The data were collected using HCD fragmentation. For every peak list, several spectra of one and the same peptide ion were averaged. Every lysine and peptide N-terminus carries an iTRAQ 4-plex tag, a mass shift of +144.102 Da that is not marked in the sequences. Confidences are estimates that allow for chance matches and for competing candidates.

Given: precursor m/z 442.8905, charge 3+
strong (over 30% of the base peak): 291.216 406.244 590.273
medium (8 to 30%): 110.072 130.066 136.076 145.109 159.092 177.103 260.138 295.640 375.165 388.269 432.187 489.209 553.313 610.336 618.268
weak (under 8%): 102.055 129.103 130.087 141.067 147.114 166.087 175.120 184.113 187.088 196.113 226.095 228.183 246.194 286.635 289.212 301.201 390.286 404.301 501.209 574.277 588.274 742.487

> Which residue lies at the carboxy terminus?
Lysine, written K.

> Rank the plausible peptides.
DDGWVGFDK
Match probability: 0.99
Runners-up: none in contention

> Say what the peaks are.
intact tag (145.11) | immonium W (159.09) | b1 (260.14) | y1 (291.22) | b2 (375.17) | y2 (406.24) | b3 (432.19) | y3 (553.31) | a4 (590.27) | y4 (610.34) | b4 (618.27)